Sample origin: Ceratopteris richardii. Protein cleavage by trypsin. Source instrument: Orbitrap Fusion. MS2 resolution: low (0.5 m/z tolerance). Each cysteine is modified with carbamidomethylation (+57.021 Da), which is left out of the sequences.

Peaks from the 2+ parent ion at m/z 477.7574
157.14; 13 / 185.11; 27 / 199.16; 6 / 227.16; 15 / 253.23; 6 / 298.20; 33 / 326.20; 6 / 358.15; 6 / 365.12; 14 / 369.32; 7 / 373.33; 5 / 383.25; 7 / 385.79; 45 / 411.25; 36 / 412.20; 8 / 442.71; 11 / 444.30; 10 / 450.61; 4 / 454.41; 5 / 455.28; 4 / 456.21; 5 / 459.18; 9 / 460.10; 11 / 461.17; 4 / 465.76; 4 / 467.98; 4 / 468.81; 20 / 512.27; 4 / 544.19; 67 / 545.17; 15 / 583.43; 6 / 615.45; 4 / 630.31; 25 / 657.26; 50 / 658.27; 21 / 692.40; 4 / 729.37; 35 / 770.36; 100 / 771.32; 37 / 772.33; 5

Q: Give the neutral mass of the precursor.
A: 953.500 Da, the result of (m/z minus 1.00728) times 2.

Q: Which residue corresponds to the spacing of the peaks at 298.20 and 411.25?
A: The two peaks differ by 113.05; this matches leucine or isoleucine (L/I), residue mass 113.08.

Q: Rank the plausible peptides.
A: AILLADMAH
Conf.: 99%

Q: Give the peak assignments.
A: {"y7": 770.36, "y5": 544.19, "y6": 657.26, "y7^2+": 385.79, "y7 M+1": 771.32, "b4": 411.25, "b3": 298.20, "b2": 185.11, "y6 M+1": 658.27, "precursor-18^2+": 468.81, "y5 M+1": 545.17, "y2": 227.16, "a2": 157.14, "y8^2+": 442.71, "b4 M+1": 412.20, "a4": 383.25, "y3": 358.15, "a5": 454.41}